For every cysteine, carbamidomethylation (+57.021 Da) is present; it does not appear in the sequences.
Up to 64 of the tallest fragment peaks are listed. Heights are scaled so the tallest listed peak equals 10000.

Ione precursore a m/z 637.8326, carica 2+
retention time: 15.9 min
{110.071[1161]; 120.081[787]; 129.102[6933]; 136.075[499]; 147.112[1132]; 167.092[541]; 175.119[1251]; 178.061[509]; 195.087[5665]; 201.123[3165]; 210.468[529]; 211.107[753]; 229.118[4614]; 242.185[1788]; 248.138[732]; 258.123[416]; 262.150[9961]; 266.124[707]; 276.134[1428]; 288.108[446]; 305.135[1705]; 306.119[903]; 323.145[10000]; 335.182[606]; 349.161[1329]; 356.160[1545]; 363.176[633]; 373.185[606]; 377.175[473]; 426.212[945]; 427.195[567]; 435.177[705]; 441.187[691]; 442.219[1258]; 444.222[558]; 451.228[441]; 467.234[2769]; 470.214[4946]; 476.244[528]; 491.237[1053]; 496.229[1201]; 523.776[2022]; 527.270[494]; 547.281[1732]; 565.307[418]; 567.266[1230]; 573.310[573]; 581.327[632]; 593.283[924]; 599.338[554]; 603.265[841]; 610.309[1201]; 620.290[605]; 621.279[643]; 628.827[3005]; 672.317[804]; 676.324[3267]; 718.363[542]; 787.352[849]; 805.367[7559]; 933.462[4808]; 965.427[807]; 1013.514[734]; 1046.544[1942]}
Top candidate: EVIKEEAVDSR 0.99
Modified residues: none | Error: -0.6 ppm | Matched intensity: 47% | Cleavages seen: 10 of 10 | From protein: Microtubule-associated protein futsch-like (LOC116298974, A0A6P8ICI1) | Residues: 151-161
Peak assignments:
- y1, 175.12
- a2, 201.12
- b2-H2O, 211.11
- b2, 229.12
- internal IK, 242.19
- y2, 262.15
- y3, 377.18
- y8 2+, 467.23
- y4, 476.24
- y9 2+, 523.78
- y5, 547.28
- y10 2+, 573.31
- b5-H2O, 581.33
- b5, 599.34
- p-H2O 2+, 628.83
- y6, 676.32
- y7-H2O, 787.35
- y7, 805.37
- y8, 933.46
- b9, 1013.51
- y9, 1046.54

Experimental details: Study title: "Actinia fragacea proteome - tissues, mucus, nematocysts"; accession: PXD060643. The material is from Actinia fragacea. Sample details: extract: SDT buffer protein extract, trypsin digest. Cleaved with trypsin. The instrument in this experiment was Q Exactive HF.